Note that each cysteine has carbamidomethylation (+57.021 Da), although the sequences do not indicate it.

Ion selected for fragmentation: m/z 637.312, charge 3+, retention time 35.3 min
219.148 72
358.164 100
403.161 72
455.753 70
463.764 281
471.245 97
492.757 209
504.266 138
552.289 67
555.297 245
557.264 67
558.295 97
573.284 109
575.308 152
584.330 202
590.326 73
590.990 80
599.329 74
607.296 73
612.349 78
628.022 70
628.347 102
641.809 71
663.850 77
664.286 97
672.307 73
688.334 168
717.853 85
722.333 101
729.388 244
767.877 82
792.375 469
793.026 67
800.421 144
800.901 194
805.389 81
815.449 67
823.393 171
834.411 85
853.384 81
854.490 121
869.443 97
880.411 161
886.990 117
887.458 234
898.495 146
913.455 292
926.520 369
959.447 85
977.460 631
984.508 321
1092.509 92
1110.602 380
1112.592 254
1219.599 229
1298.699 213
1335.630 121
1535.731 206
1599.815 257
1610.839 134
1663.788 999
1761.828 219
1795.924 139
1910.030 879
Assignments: 504.266: y4, 575.308: y5, 722.333: y6, 880.411: y8, 977.460: y9, 1219.599: y11, 767.877: y14++, 1663.788: y15, 1335.630: b12, 1535.731: b14, 959.447: y9-H2O, 823.393: y15-H2O++, 558.295: b5-H2O, 219.148: a2, 358.164: int(ELD)
Top hit: FVETVDKNPSAM(+15.99)AELDK (prob. 99%)
Modifications: oxidation on M12
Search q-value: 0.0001
Order taken from the database: F1-V2, T4-D6, K7-N8, S10-A11, L15-K17

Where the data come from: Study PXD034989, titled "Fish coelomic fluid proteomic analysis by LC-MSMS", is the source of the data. Digestion: trypsin. Instrument = timsTOF Pro.